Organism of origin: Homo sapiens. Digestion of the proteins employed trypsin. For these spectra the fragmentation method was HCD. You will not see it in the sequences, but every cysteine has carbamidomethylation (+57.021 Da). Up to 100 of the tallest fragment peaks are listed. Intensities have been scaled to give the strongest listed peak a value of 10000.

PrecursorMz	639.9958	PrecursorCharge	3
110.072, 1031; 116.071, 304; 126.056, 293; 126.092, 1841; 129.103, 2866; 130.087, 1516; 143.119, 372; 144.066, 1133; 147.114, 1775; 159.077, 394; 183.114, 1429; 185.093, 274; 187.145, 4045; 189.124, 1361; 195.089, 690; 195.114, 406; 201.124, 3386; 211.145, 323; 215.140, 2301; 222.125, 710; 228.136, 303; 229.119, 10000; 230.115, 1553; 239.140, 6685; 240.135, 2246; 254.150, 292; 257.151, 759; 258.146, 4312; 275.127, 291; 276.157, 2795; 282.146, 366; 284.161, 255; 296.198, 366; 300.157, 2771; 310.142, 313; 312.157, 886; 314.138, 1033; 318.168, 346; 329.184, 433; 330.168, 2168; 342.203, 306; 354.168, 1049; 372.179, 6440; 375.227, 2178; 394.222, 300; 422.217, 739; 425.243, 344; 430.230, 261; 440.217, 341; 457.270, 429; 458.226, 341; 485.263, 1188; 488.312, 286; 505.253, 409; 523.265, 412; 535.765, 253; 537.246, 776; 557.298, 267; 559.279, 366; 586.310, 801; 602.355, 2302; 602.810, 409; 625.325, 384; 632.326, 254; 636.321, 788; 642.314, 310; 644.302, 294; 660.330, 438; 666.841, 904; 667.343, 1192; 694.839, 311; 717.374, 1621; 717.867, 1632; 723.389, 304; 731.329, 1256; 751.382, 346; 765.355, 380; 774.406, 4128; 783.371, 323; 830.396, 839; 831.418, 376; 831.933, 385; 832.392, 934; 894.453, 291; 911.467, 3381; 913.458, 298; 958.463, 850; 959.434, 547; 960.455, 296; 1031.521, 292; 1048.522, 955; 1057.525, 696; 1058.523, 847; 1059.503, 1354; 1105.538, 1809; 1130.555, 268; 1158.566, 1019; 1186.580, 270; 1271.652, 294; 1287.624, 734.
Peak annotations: 147.114 [y1], 276.157 [y2], 375.227 [y3], 488.312 [y4], 602.355 [y5], 774.406 [y7], 911.467 [y8], 1048.522 [y9], 1105.538 [y10], 602.810 [y11^2+], 666.841 [y13^2+], 831.418 [y16^2+], 144.066 [b1], 257.151 [b2], 372.179 [b3], 485.263 [b4], 586.310 [b5], 129.103 [y1-H2O], 130.087 [y1-NH3], 258.146 [y2-H2O], 239.140 [b2-H2O], 354.168 [b3-H2O], 625.325 [b6-H2O], 116.071 [a1], 457.270 [a4], 159.077 [internal-TG], 187.145 [internal-LT-CO], 195.089 [internal-GH], 201.124 [internal-LD-CO], 215.140 [internal-LT], 228.136 [internal-NL], 229.119 [internal-LD], 230.115 [internal-TGA], 275.127 [internal-HH], 312.157 [internal-DLT-H2O], 329.184 [internal-TGAV], 330.168 [internal-DLT], 342.203 [internal-LDL], 110.072 [immonium H], 667.343 [y13^2+ iso1]
Rank 1: (ac)-TLDLTGAVGHHGDNLVEK, secure
Formula: C82H132N24O29 | Calculated monoisotopic mass: 1916.9592 Da | Precursor error: +3.3 ppm | Share of listed intensity explained: 67% | Bond coverage: 15 of 17 | Species: Homo sapiens